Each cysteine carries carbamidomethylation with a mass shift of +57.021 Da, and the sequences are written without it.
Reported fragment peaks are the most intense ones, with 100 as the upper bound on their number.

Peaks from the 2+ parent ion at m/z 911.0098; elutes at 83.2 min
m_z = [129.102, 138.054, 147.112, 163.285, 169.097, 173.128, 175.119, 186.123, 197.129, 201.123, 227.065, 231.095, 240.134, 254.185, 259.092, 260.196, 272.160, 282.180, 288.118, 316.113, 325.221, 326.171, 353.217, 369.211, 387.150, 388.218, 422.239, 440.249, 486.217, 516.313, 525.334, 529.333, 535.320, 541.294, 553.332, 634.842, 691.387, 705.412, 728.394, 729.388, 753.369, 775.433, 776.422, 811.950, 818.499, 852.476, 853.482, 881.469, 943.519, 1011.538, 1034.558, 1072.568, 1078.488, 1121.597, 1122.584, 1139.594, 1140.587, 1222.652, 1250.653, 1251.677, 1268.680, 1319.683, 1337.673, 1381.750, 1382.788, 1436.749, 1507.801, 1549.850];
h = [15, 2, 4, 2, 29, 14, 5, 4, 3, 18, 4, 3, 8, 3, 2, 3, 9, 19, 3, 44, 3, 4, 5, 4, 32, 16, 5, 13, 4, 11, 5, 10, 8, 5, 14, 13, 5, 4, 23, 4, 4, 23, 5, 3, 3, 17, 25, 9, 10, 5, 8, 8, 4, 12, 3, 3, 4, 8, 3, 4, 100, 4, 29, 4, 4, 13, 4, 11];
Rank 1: SLAPALPVESKPDKPSGK (99%)
Formula: C81H137N21O26
Theoretical neutral mass: 1820.0044 Da
Error: +0.4 ppm
Cleavages seen: 11 of 17
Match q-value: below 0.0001
Measured neutral mass: 1820.005 Da
Residues whose order the peaks leave open: S1-L2, P7-V8, S10-K11, P12-D13, P15-G17
Assignments:
1268.680  y12
169.097  internal AP
728.394  y7
775.433  y15++
282.180  internal LAP
201.123  b2
388.218  y4
129.102  y1-H2O
173.128  a2
553.332  b6
440.249  b5
634.842  y12++
516.313  y5
1549.850  y15
943.519  y9
272.160  b3
1072.568  y10
240.134  internal APA
535.320  b6-H2O
422.239  b5-H2O
691.387  y13++
541.294  internal PVESK
525.334  a6
353.217  internal LAPA
147.112  y1
369.211  b4
186.123  y2-H2O
1381.750  y13
326.171  internal PVE
197.129  internal PV

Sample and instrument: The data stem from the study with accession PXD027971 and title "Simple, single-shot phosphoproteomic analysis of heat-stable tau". Species listed for the study: Macaca mulatta and Rattus norvegicus. Sample details: material: dorsolateral prefrontal cortex; time: 25.3 years of age; age group: aged; extract: heat-stable fraction, total lysate (unenriched). Proteolysis: trypsin. Measured on Q Exactive.